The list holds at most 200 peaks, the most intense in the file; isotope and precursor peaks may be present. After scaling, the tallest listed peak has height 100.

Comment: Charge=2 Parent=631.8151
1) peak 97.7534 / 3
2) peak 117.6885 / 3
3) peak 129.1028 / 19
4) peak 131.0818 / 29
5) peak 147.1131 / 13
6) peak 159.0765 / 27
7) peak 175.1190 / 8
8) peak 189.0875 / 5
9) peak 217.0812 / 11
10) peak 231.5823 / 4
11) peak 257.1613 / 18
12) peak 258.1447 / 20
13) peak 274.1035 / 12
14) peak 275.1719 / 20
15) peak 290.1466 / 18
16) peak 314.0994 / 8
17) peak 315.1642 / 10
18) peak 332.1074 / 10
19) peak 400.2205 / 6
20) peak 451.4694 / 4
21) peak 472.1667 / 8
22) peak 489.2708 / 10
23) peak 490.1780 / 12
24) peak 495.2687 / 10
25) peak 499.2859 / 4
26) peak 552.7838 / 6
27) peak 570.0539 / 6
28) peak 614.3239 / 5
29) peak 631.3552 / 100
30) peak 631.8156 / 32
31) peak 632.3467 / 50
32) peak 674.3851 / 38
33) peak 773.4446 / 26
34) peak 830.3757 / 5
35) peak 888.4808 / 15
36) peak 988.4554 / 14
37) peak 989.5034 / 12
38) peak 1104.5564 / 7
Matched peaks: 147.1131 (y1 +K), 275.1719 (y2 +Q), 489.2708 (y4 +VD), 674.3851 (y6 +GK), 773.4446 (y7 +V), 888.4808 (y8 +D), 495.2687 (y9++ +T), 1104.5564 (y10 +D), 552.7838 (y10++), 159.0765 (b2 +SA), 274.1035 (b3 +D), 490.1780 (b5 +TD), 988.4554 (b10), 129.1028 (y1-H2O), 257.1613 (y2-H2O), 258.1447 (y2-NH3), 472.1667 (b5-H2O), 131.0818 (a2), 631.8156 (prec++), 189.0875 (int. DT-CO), 217.0812 (int. DT), 314.0994 (int. DTD-H2O), 332.1074 (int. DTD), 400.2205 (int. DVGK)
Best match: SADTDVGKVDQK
Probability correct: 99%
Calculated monoisotopic mass: 1261.6150 Da
Bond coverage: 8 of 11
From protein: Beta-barrel assembly machine subunit BamA (SAMN05444388_101222, A0A1M5G2H4)
Residues whose order the peaks leave open: S1-A2, G7-K8, V9-D10

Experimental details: The biological source of the sample is Flavobacterium johnsoniae. Digested with trypsin. MS/MS acquired on Q Exactive Plus. The peak lists were processed by MaxQuant, which moves fragments of known charge to their 1+ m/z.